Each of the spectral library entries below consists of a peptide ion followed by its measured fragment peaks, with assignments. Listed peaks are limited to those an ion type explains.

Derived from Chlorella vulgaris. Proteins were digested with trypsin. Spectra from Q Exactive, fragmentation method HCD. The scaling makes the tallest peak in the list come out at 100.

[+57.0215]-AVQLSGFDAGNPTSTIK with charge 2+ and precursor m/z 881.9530
m/z 101.071, RelativeIntensity 44, ann a_1
m/z 120.081, RelativeIntensity 22, ann immonium F
m/z 129.066, RelativeIntensity 3, ann b_1
m/z 129.102, RelativeIntensity 18, ann y_1-H2O
m/z 130.086, RelativeIntensity 3, ann y_1-NH3
m/z 147.112, RelativeIntensity 15, ann y_1
m/z 171.112, RelativeIntensity 4, ann int PT-CO
m/z 183.113, RelativeIntensity 4, ann int LS-H2O
m/z 187.071, RelativeIntensity 3, ann int DA
m/z 199.107, RelativeIntensity 3, ann int PT
m/z 200.139, RelativeIntensity 100, ann a_2
m/z 201.123, RelativeIntensity 2, ann int LS
m/z 214.154, RelativeIntensity 16, ann int QL-CO
m/z 228.134, RelativeIntensity 52, ann b_2
m/z 242.150, RelativeIntensity 10, ann int QL
m/z 244.093, RelativeIntensity 5, ann int DAG
m/z 260.199, RelativeIntensity 3, ann y_2
m/z 286.139, RelativeIntensity 2, ann int PTS
m/z 311.172, RelativeIntensity 12, ann int QLS-H2O
m/z 329.182, RelativeIntensity 10, ann int QLS
m/z 356.192, RelativeIntensity 62, ann b_3
m/z 361.241, RelativeIntensity 3, ann y_3
m/z 391.159, RelativeIntensity 4, ann int GFDA
m/z 448.275, RelativeIntensity 4, ann y_4
m/z 469.277, RelativeIntensity 9, ann b_4
m/z 549.325, RelativeIntensity 2, ann y_5
m/z 595.316, RelativeIntensity 3, ann b_6-H2O
m/z 628.362, RelativeIntensity 4, ann y_6-H2O
m/z 646.375, RelativeIntensity 34, ann y_6
m/z 759.385, RelativeIntensity 3, ann y_15-H2O++
m/z 760.405, RelativeIntensity 4, ann b_7
m/z 817.438, RelativeIntensity 11, ann y_8
m/z 888.479, RelativeIntensity 18, ann y_9
m/z 1003.507, RelativeIntensity 18, ann y_10
m/z 1150.570, RelativeIntensity 7, ann y_11
m/z 1207.594, RelativeIntensity 26, ann y_12
m/z 1276.603, RelativeIntensity 3, ann y_13-H2O
m/z 1294.623, RelativeIntensity 30, ann y_13
m/z 1407.704, RelativeIntensity 15, ann y_14
Certainty: 0.90